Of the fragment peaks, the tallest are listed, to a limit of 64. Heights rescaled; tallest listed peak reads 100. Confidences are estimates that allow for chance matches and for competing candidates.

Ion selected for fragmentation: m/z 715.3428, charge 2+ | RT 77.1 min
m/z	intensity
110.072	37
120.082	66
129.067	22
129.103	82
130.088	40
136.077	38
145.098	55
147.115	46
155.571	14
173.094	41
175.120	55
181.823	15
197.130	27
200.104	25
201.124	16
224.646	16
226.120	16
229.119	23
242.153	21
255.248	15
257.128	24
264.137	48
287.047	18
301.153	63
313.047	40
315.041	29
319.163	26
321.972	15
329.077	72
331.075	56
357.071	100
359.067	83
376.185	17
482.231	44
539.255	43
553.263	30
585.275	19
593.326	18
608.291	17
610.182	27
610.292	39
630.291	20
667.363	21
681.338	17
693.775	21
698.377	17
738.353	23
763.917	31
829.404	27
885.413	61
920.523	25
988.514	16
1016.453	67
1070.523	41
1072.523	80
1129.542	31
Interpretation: TAQIMFQAYGD[+57.0215]K [strong]
Modified residues: carbamidomethylation on D11
Chemical formula: C63H96N16O20S
Monoisotopic mass: 1428.6708 Da
Bond coverage: 10 of 11
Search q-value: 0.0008
From protein: Acetyl-CoA carboxylase 1 (ACACA, Q13085)
Protein positions: 1553-1564
Organism: Homo sapiens
Measured neutral mass: 1428.671 Da
Residues the ladder does not order: T1-A2
Annotation: y1 147.12; y2 319.16; y3 376.19; y4 539.26; y5 610.29; y6 738.35; y7 885.41; y8 1016.45; y9 1129.54; b2 173.09; b3 301.15; y1-H2O 129.10; y1-NH3 130.09; a2 145.10; immonium F 120.08; immonium Y 136.08

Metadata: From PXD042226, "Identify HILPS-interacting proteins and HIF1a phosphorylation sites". Sample source (organism): Homo sapiens. Conditions of this sample: material: RNA pull-down eluate; treatment: bait: biotinylated sense HILPS RNA. Proteolysis was carried out with trypsin. The fragmentation method was HCD, and the measurements were made on Q Exactive.